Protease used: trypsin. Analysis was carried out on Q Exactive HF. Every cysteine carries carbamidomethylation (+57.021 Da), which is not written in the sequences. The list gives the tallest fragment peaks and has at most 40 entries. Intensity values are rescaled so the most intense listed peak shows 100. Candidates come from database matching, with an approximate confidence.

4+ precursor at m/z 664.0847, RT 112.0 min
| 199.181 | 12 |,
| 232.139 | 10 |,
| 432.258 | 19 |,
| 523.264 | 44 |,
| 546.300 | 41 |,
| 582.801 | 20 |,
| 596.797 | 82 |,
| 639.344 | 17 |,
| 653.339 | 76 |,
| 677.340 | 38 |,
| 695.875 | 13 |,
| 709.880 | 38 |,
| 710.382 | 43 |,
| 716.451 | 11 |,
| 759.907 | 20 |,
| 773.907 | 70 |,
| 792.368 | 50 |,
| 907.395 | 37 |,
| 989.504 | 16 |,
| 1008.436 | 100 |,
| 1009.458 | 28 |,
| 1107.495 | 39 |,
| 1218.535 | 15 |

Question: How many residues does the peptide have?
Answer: 23 amino acid residues.

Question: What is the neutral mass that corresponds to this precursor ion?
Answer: Take the m/z, subtract 1.00728, multiply what remains by 4, and you get 2652.310 Da.

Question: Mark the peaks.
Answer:
232.139: y2
432.258: y4
546.300: y5
677.340: y6
792.368: y7
907.395: y8
1008.436: y9
1107.495: y10
523.264: b9^2
596.797: b10^2
653.339: b11^2
709.880: b12^2
773.907: b13^2
1218.535: y11-17
710.382: b12^2 M+1

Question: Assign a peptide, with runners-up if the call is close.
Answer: SRRGELVSCFLIQVTDDMNSIGR (prob. 99%)

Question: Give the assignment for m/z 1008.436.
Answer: The annotation at m/z 1008.436 is y9, which stands for the last 9 residues (TDDMNSIGR), charge 1+.

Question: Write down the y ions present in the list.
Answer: y2, y4, y5, y6, y7, y8, y9 and y10.

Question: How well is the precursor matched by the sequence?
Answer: Using the theoretical m/z of 664.0851, one obtains an error of -0.6 ppm.